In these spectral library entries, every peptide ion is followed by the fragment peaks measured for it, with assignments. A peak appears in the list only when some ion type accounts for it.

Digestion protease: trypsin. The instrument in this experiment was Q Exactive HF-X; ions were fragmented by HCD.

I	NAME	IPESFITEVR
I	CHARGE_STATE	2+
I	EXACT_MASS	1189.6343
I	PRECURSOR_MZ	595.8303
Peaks
mass: 120.082; intensity: 125; ann: immonium F,
mass: 158.094; intensity: 31; ann: y1-17,
mass: 175.121; intensity: 120; ann: y1,
mass: 183.152; intensity: 137; ann: a2,
mass: 199.110; intensity: 256; ann: int. PE-28,
mass: 203.106; intensity: 29; ann: int. TE-28,
mass: 211.147; intensity: 137; ann: b2,
mass: 227.105; intensity: 405; ann: int. PE,
mass: 231.100; intensity: 40; ann: int. TE,
mass: 274.191; intensity: 213; ann: y2,
mass: 309.185; intensity: 49; ann: y5(2+),
mass: 314.138; intensity: 136; ann: int. PES,
mass: 340.193; intensity: 46; ann: b3,
mass: 403.232; intensity: 41; ann: y3,
mass: 461.208; intensity: 59; ann: int. PESF,
mass: 504.283; intensity: 233; ann: y4,
mass: 530.283; intensity: 136; ann: y9-18(2+),
mass: 539.289; intensity: 999; ann: y9(2+),
mass: 546.300; intensity: 39; ann: a5,
mass: 574.291; intensity: 54; ann: b5,
mass: 617.370; intensity: 213; ann: y5,
mass: 764.439; intensity: 179; ann: y6,
mass: 851.472; intensity: 664; ann: y7,
mass: 980.516; intensity: 483; ann: y8,
mass: 1077.572; intensity: 254; ann: y9
END
Posterior probability: 99%

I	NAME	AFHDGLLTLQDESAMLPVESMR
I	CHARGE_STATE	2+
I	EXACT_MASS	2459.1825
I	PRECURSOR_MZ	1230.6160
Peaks
mass: 110.073; intensity: 149; ann: immonium H,
mass: 175.121; intensity: 127; ann: y1,
mass: 253.097; intensity: 135; ann: int. HD,
mass: 338.165; intensity: 77; ann: b3-18,
mass: 356.176; intensity: 261; ann: b3,
mass: 393.197; intensity: 185; ann: y3,
mass: 423.203; intensity: 49; ann: int. HDGL,
mass: 471.205; intensity: 291; ann: b4,
mass: 522.241; intensity: 103; ann: y4,
mass: 528.226; intensity: 159; ann: b5,
mass: 613.319; intensity: 178; ann: a6,
mass: 641.312; intensity: 543; ann: b6,
mass: 718.364; intensity: 999; ann: y6,
mass: 754.397; intensity: 513; ann: b7,
mass: 831.448; intensity: 226; ann: y7,
mass: 837.433; intensity: 161; ann: b8-18,
mass: 855.445; intensity: 192; ann: b8,
mass: 950.525; intensity: 168; ann: b9-18,
mass: 962.487; intensity: 130; ann: y8,
mass: 968.534; intensity: 150; ann: b9,
mass: 1033.528; intensity: 110; ann: y9,
mass: 1096.584; intensity: 133; ann: b10,
mass: 1112.564; intensity: 66; ann: y20-18(2+),
mass: 1120.563; intensity: 161; ann: y10,
mass: 1121.563; intensity: 396; ann: y20(2+),
mass: 1211.624; intensity: 129; ann: b11,
mass: 1221.612; intensity: 196; ann: precursor-18(2+),
mass: 1249.606; intensity: 196; ann: y11,
mass: 1364.634; intensity: 226; ann: y12,
mass: 1474.684; intensity: 50; ann: y13-18,
mass: 1475.655; intensity: 51; ann: y13-17,
mass: 1492.698; intensity: 294; ann: y13,
mass: 1605.777; intensity: 230; ann: y14,
mass: 1629.780; intensity: 105; ann: b15,
mass: 1706.835; intensity: 327; ann: y15,
mass: 1742.860; intensity: 180; ann: b16,
mass: 1819.923; intensity: 158; ann: y16
END
Posterior probability: 99%

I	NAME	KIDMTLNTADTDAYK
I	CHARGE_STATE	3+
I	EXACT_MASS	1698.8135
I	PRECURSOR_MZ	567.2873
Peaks
mass: 129.104; intensity: 322; ann: y1-18,
mass: 130.088; intensity: 88; ann: y1-17,
mass: 136.078; intensity: 999; ann: immonium Y,
mass: 147.115; intensity: 208; ann: y1,
mass: 288.124; intensity: 56; ann: int. TAD,
mass: 310.180; intensity: 152; ann: y2,
mass: 332.114; intensity: 56; ann: int. DTD,
mass: 348.128; intensity: 68; ann: int. DMT,
mass: 357.217; intensity: 56; ann: b3,
mass: 381.217; intensity: 144; ann: y3,
mass: 403.153; intensity: 109; ann: int. ADTD,
mass: 450.242; intensity: 85; ann: b8-18(2+),
mass: 488.260; intensity: 74; ann: b4,
mass: 490.728; intensity: 86; ann: y9-18(2+),
mass: 496.243; intensity: 75; ann: y4,
mass: 571.298; intensity: 187; ann: b5-18,
mass: 589.308; intensity: 178; ann: b5,
mass: 597.298; intensity: 182; ann: y5,
mass: 674.395; intensity: 53; ann: a6,
mass: 702.394; intensity: 157; ann: b6,
mass: 712.324; intensity: 499; ann: y6,
mass: 783.362; intensity: 270; ann: y7,
mass: 816.439; intensity: 107; ann: b7,
mass: 884.408; intensity: 110; ann: y8,
mass: 980.442; intensity: 95; ann: y9-18,
mass: 981.432; intensity: 79; ann: y9-17,
mass: 998.454; intensity: 65; ann: y9
END
Posterior probability: 99%